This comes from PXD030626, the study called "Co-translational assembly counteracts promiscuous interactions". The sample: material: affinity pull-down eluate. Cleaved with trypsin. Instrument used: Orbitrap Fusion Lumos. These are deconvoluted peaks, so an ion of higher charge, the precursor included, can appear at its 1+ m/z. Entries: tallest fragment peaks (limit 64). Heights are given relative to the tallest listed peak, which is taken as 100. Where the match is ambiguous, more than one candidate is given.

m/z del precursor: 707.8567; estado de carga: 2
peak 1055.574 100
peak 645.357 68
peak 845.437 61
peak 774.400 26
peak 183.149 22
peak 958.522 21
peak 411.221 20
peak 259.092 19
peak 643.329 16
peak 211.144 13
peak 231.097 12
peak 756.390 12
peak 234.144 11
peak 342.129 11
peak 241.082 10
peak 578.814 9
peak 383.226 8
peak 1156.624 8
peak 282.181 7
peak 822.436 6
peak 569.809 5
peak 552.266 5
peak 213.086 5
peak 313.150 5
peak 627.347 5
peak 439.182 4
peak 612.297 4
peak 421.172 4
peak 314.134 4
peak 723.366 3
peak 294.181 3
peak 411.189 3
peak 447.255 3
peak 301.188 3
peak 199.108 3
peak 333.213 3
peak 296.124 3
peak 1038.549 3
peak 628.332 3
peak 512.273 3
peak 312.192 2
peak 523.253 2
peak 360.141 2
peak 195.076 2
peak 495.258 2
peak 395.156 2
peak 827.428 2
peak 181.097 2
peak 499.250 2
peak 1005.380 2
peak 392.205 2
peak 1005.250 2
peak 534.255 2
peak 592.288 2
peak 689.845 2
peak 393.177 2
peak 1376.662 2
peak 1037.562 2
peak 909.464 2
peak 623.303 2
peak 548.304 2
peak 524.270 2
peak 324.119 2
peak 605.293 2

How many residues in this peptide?
Number of residues: 13.

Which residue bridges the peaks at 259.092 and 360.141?
The interval measures 101.049 and matches threonine (T), residue mass 101.048.

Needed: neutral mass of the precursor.
Subtract 1.00728 from the m/z and multiply the result by 2: 1413.699 Da.

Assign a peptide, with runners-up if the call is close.
EETPLAEPTNVSK
Reliability: 99%

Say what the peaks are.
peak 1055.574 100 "y10"
peak 645.357 68 "y6"
peak 845.437 61 "y8"
peak 774.400 26 "y7"
peak 183.149 22 "int PL-CO"
peak 958.522 21 "y9"
peak 411.221 20 "int PLAE"
peak 259.092 19 "b2"
peak 643.329 16 "?"
peak 211.144 13 "int PL"
peak 231.097 12 "a2"
peak 756.390 12 "y7-H2O"
peak 234.144 11 "y2"
peak 342.129 11 "b3-H2O"
peak 241.082 10 "b2-H2O"
peak 578.814 9 "y11++"
peak 383.226 8 "int TPLA"
peak 1156.624 8 "y11"
peak 282.181 7 "int PLA"
peak 822.436 6 "?"
peak 569.809 5 "y11-H2O++"
peak 552.266 5 "b5-H2O"
peak 213.086 5 "?"
peak 313.150 5 "int PTN"
peak 627.347 5 "y6-H2O"
peak 439.182 4 "b4-H2O"
peak 612.297 4 "?"
peak 421.172 4 "?"
peak 314.134 4 "?"
peak 723.366 3 "?"
peak 294.181 3 "int TPL-H2O"
peak 411.189 3 "?"
peak 447.255 3 "y4"
peak 301.188 3 "?"
peak 199.108 3 "int TP"
peak 333.213 3 "y3"
peak 296.124 3 "?"
peak 1038.549 3 "y10-NH3"
peak 628.332 3 "y6-NH3"
peak 512.273 3 "?"
peak 312.192 2 "int TPL"
peak 523.253 2 "?"
peak 360.141 2 "b3"
peak 195.076 2 "?"
peak 495.258 2 "?"
peak 395.156 2 "?"
peak 827.428 2 "y8-H2O"
peak 181.097 2 "int TP-H2O"
peak 499.250 2 "int PTNVS"
peak 1005.380 2 "?"
peak 392.205 2 "?"
peak 1005.250 2 "?"
peak 534.255 2 "?"
peak 592.288 2 "?"
peak 689.845 2 "?"
peak 393.177 2 "?"
peak 1376.662 2 "?"
peak 1037.562 2 "y10-H2O"
peak 909.464 2 "?"
peak 623.303 2 "b6-H2O"
peak 548.304 2 "y5"
peak 524.270 2 "?"
peak 324.119 2 "?"
peak 605.293 2 "?"

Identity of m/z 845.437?
The peak at m/z 845.437 is assigned to y8, which represents the last 8 residues (AEPTNVSK), charge 1+.

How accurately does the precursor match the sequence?
A theoretical m/z of 707.8566 puts the error at +0.1 ppm.

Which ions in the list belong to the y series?
y2, y3, y4, y5, y6, y7, y8, y9, y10 and y11.